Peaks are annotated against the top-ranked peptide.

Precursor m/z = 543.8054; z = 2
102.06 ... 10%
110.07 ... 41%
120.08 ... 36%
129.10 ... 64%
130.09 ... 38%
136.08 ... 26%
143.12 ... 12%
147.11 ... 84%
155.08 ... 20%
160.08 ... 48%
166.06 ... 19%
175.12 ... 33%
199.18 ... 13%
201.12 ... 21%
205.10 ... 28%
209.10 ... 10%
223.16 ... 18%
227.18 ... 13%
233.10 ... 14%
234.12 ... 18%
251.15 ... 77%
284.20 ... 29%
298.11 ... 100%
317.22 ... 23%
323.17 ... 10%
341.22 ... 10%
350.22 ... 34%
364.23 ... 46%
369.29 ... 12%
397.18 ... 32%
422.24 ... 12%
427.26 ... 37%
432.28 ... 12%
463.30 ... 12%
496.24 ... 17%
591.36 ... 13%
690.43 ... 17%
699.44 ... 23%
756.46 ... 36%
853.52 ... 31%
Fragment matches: 147.11 is y1 +K, 298.11 is y2 +C[Trioxidation], 397.18 is y3 +V, 496.24 is y4 +V, 251.15 is b2 +LH, 364.23 is b3 +I, 463.30 is b4 +V, 591.36 is b5 +Q, 690.43 is b6 +V, 129.10 is y1-H2O, 130.09 is y1-NH3, 223.16 is a2, 341.22 is internal IVQ, 110.07 is Imm-H
Candidate peptides:
  LHIVQVVC[Trioxidation]K [0.90]
Mods: trioxidation on C8 | Calculated monoisotopic mass: 1085.5903 Da | Precursor error: +5.5 ppm | Bond coverage: 7 of 8 | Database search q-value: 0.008 | Source protein: Chloride intracellular channel protein 1 (CLIC1, O00299) | Protein positions: 184-192 | Species: Homo sapiens | Residues the ladder does not order: L1-H2

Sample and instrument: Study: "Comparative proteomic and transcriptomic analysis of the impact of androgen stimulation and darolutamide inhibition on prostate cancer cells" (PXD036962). Organism: Homo sapiens. The digestion used trypsin. MS2 spectra: HCD, acquired on Q Exactive Plus.